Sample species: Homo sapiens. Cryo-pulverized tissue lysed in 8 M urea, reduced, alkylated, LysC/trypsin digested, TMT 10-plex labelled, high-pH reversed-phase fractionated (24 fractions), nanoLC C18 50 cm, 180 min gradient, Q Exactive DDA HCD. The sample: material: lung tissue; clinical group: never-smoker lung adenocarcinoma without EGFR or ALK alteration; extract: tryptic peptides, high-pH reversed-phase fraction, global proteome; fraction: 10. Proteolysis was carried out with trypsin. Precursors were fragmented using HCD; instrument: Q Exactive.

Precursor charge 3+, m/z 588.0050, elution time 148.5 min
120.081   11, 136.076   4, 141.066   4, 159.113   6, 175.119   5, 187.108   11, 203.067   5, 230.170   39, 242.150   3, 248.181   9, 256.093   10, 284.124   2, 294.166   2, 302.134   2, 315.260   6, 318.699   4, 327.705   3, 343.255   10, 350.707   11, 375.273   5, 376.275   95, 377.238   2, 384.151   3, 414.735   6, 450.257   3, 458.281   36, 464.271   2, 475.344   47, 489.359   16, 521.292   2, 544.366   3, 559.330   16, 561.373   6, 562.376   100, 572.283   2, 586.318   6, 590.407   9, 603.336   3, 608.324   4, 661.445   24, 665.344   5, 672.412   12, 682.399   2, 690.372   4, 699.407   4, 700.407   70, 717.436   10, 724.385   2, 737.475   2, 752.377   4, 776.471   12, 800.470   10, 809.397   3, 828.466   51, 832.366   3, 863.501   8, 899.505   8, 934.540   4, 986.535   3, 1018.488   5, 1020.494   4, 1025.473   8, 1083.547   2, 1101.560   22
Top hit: [TMT6plex]-LDELQASDVSVK[TMT6plex] (0.99)
Mods: a TMT 6/10/11-plex tag on the N-terminus and a TMT 6/10/11-plex tag on K12
Formula: C71[13C]8H134N16[15N]2O26
Calculated mass: 1760.9926 Da
Error: +0.3 ppm
Backbone bonds with an ion: 10 of 11
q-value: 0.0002
Protein: Nucleoprotein TPR (TPR, P12270)
Organism: Homo sapiens
Neutral mass: 1760.993 Da
What each peak is: 159.113 internal VS-CO; 187.108 internal VS; 203.067 internal SD; 230.170 intact tag; 242.150 internal LQ; 284.124 internal SDV-H2O; 302.134 internal SDV; 315.260 a1; 343.255 b1; 376.275 y1; 458.281 b2; 475.344 y2; 544.366 y3-H2O; 559.330 a3; 562.376 y3; 661.445 y4; 672.412 a4; 682.399 b4-H2O; 700.407 b4; 776.471 y5; 800.470 a5; 828.466 b5; 863.501 y6; 899.505 b6; 934.540 y7; 986.535 b7; 1083.547 b8-H2O; 1101.560 b8